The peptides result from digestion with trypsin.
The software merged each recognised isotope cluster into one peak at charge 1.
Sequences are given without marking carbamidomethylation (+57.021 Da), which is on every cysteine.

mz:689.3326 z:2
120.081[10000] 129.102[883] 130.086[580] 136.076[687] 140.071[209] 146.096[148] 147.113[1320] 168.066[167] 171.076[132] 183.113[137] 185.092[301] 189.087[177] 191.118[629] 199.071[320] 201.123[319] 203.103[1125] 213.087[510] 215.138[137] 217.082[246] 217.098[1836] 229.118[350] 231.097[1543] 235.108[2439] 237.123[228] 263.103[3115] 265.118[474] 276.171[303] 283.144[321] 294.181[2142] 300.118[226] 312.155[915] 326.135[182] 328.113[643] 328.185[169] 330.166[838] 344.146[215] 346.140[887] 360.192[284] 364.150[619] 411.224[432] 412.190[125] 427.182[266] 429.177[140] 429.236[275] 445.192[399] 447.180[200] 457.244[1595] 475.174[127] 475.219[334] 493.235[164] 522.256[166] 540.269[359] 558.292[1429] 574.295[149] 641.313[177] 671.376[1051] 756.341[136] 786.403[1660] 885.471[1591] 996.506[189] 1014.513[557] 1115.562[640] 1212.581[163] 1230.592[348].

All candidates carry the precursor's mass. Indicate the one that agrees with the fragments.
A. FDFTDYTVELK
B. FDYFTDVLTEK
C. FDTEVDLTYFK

FDTEVDLTYFK, choice C. Matching the b and y ions to the spectrum gives 5 for A, 5 for B and 12 for C.

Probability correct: 99%
Fragment annotation:
m/z 120.081: immonium F
m/z 263.103: b2
m/z 235.108: a2
m/z 294.181: y2
m/z 786.403: y6
m/z 457.244: y3
m/z 885.471: y7
m/z 231.097: internal-TE
m/z 558.292: y4
m/z 147.113: y1
m/z 203.103: internal-TE-CO
m/z 671.376: y5
m/z 312.155: internal-TEV-H2O
m/z 346.140: b3-H2O
m/z 129.102: y1-H2O
m/z 330.166: internal-TEV
m/z 136.076: immonium Y
m/z 1115.562: y9
m/z 364.150: b3
m/z 130.086: y1-NH3
m/z 1014.513: y8
m/z 213.087: internal-TE-H2O
m/z 265.118: internal-TY
m/z 445.192: internal-DTEV
m/z 229.118: internal-EV
m/z 1230.592: y10
m/z 199.071: internal-DT-H2O
m/z 201.123: internal-EV-CO
m/z 276.171: y2-H2O
m/z 429.236: internal-VDLT
m/z 217.082: internal-DT
m/z 237.123: internal-TY-CO
m/z 344.146: internal-EVD
m/z 996.506: y8-H2O
m/z 326.135: internal-EVD-H2O
m/z 189.087: internal-DT-CO
m/z 328.185: internal-VDL
m/z 1212.581: y10-H2O
m/z 215.138: internal-LT